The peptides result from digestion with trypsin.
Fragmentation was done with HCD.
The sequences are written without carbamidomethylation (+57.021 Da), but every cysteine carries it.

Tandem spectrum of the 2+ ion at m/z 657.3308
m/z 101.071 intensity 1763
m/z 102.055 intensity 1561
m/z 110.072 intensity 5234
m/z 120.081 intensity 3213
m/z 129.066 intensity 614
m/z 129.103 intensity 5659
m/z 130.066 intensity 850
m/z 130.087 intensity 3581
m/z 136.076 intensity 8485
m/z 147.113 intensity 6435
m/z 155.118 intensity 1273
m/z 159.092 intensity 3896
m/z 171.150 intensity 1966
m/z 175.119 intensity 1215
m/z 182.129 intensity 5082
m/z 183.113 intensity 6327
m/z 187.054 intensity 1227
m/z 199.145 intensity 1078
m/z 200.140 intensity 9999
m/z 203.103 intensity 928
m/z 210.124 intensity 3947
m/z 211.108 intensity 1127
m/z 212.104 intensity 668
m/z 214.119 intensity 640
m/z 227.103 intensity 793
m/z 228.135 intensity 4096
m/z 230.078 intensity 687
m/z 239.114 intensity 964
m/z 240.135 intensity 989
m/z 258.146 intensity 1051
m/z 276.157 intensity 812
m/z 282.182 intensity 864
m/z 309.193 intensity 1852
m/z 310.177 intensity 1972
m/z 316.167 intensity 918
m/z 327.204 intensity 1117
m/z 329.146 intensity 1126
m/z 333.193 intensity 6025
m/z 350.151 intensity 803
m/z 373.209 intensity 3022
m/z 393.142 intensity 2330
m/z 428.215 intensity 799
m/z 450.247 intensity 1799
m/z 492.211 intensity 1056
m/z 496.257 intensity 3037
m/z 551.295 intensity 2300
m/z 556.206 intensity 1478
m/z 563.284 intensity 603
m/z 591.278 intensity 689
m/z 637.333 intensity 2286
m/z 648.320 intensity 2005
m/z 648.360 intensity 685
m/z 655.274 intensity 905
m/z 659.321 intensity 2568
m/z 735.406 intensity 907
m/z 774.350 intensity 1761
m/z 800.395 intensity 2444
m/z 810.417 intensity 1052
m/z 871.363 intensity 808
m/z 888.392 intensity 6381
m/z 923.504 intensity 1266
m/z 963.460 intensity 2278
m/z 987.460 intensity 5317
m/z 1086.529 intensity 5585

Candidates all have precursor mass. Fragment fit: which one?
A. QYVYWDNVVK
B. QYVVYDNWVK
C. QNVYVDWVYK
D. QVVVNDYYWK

D: QVVVNDYYWK.

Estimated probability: 99%
Fragment annotation:
101.071	a1
129.103	y1-H2O
130.087	y1-NH3
136.076	Imm-Y
147.113	y1
159.092	Imm-W
171.150	VV-CO internal
199.145	VV internal
200.140	a2
210.124	b2-H2O
211.108	b2-NH3
214.119	VN internal
228.135	b2
230.078	ND internal
309.193	b3-H2O
310.177	b3-NH3
316.167	y2-NH3
327.204	b3
329.146	VND internal
333.193	y2
350.151	YW internal
393.142	NDY internal
428.215	VVND internal
492.211	VNDY internal
496.257	y3
556.206	NDYY internal
637.333	b6-H2O
648.320	precursor-H2O²⁺
659.321	y4
774.350	y5
800.395	b7-H2O
871.363	y6-NH3
888.392	y6
963.460	b8-H2O
987.460	y7
1086.529	y8